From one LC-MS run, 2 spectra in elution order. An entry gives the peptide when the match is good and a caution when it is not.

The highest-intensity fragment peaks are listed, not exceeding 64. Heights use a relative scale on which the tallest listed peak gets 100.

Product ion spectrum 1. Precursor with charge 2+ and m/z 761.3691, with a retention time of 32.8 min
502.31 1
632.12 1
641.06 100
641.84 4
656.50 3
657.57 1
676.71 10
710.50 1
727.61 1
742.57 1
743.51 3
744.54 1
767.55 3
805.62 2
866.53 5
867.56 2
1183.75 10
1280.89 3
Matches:
1. IGAPPGYVGYEEGGR: probable
Mods: none
Calculated monoisotopic mass: 1520.7260 Da
Observed mass: 1520.724 Da
Peak labels:
- 710.50: y6
- 767.55: y7
- 866.53: y8
- 1183.75: y11
- 1280.89: y12
- 641.06: y12^2+
- 676.71: y13^2+
- 656.50: b7
- 657.57: b7 M+1
- 867.56: y8 M+1

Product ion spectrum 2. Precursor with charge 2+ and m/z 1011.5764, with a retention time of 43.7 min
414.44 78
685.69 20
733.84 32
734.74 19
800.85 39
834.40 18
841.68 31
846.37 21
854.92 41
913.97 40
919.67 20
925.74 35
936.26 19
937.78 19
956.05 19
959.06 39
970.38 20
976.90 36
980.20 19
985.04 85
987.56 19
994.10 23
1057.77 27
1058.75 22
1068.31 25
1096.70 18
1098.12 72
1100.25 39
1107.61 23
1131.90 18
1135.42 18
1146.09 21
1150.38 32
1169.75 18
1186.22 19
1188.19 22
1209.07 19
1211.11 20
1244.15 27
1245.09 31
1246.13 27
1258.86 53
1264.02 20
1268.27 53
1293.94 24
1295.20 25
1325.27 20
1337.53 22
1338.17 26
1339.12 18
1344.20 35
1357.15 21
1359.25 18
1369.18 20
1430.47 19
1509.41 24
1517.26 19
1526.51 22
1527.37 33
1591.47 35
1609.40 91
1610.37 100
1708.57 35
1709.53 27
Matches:
1. VSQPLETGILAIDSAIPIGK: favoured
Observed mass: 2021.138 Da
Peak labels:
- 414.44: y4
- 685.69: y7
- 800.85: y8
- 913.97: y9
- 985.04: y10
- 1098.12: y11
- 1211.11: y12
- 1369.18: y14
- 854.92: y17^2+
- 925.74: b9
- 1338.17: b13
- 1339.12: b13 M+1

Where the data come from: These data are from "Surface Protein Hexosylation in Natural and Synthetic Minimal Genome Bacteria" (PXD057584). The study covers Mycoplasmoides genitalium G37 and Mycoplasma mycoides subsp. capri str. GM12. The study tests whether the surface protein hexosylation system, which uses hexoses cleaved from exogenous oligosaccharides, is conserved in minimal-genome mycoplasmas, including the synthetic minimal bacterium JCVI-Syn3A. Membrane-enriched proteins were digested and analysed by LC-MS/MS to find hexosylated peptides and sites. Recorded for this sample: strain: JCVI-Syn3A; material: membrane-enriched cell fraction; genotype: synthetic minimal genome; medium: SP4 medium with 3 mg/mL maltose; time: stationary phase; extract: trypsin/Lys-C digest, C18 cleanup. The proteins were cleaved with trypsin. Source instrument: LTQ Orbitrap Velos Pro. Fragment masses are of low resolution, good to about 0.5 m/z.